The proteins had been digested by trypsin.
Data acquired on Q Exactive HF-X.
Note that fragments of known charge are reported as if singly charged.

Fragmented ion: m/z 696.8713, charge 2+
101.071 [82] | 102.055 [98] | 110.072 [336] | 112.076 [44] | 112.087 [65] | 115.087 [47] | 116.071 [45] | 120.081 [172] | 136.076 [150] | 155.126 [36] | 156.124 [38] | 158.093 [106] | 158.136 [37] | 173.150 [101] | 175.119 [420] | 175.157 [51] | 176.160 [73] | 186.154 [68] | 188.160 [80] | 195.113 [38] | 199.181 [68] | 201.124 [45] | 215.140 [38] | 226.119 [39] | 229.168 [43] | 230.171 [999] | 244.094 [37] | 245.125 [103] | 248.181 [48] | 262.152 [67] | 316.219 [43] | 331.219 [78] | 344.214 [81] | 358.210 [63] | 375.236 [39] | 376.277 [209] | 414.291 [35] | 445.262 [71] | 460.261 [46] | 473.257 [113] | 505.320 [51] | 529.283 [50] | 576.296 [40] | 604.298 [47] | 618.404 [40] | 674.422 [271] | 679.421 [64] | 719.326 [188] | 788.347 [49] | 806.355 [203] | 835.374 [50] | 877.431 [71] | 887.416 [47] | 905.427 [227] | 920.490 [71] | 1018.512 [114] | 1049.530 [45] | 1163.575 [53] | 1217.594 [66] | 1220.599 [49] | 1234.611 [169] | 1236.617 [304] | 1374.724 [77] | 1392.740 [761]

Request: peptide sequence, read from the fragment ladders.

The precursor is at m/z 696.8713, its charge is 2+, and its neutral mass is 1391.728 Da.

Starting from water plus a proton (19.018), the y series reads from the C-terminus:
y1 175.119: +156.101 = R
y2 262.152: +87.033 = S
y3 375.236: +113.084 = L/I
y(n) 674.422: +299.186 = an open gap
y(n) 920.490: +246.068 = perhaps D + M (order unknown)
y(n) 1049.530: +129.040 = E
Gap between the last y ion and the whole peptide (MH+): 343.21 = N with the terminal +229.16

b ladder, read from the N-terminal end, beginning with a proton (1.007):
b1 344.214: +343.207 = N with the terminal +229.16
b2 473.257: +129.043 = E
b3 604.298: +131.041 = M
b4 719.326: +115.028 = D
b5 806.355: +87.029 = S
b6 905.427: +99.072 = V
b7 1018.512: +113.085 = L/I
From the last b ion to the whole peptide (MH+ - H2O): 356.21 = an open gap

With a calculated mass of 1391.728 Da, (tmt)-NEMDSVIISR is the matched peptide. The masses do not tell L from I, so that choice is not read from the ladders.

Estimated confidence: firm
Labelled peaks: 102.06 immonium E, 112.09 immonium R-NH3, 158.09 y1-NH3, 175.12 y1, 230.17 whole tag, 245.13 y2-NH3, 262.15 y2, 316.22 a1, 344.21 b1, 358.21 y3-NH3, 375.24 y3, 445.26 a2, 473.26 b2, 604.30 b3, 674.42 y6, 719.33 b4, 788.35 b5-H2O, 806.36 b5, 877.43 a6, 887.42 b6-H2O, 905.43 b6, 920.49 y8, 1018.51 b7, 1049.53 y9, 1392.74 precursor